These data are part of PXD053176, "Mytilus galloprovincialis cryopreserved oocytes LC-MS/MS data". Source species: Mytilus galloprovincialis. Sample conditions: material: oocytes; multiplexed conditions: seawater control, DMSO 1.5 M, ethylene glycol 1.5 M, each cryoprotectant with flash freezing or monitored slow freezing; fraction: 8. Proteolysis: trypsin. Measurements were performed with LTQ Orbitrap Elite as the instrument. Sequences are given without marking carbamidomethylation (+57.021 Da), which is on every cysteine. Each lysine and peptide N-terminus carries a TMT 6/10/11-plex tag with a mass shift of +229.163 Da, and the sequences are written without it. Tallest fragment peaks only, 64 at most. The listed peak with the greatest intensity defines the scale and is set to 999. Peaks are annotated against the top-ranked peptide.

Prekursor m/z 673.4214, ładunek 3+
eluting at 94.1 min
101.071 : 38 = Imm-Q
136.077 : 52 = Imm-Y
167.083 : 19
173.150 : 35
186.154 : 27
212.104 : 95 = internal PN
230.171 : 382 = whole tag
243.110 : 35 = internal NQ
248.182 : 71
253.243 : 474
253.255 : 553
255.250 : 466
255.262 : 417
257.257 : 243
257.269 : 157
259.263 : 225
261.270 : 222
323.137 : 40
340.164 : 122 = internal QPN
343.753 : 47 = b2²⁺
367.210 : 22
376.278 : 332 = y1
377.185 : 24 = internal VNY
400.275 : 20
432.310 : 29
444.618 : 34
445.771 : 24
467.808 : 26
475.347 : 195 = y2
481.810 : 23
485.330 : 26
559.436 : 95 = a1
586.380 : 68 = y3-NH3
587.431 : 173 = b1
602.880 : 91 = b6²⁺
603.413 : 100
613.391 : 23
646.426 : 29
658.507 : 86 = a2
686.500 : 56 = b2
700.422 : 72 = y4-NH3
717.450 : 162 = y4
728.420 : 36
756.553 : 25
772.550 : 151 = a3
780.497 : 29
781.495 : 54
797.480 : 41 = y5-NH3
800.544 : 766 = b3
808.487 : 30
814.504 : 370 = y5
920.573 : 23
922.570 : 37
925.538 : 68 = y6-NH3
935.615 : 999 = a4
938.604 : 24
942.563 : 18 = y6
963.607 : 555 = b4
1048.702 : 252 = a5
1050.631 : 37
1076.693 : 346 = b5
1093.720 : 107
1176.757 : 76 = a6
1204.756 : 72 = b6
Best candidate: KVNYLQPNQVK
How sure: very high
PTMs: only the fixed ones
Chemical formula: C84[13C]12H159N20[15N]3O23
Error: +6.5 ppm
Explained intensity: 61%
Bond coverage: 9 of 10
Stretches of unproven order: N8-Q9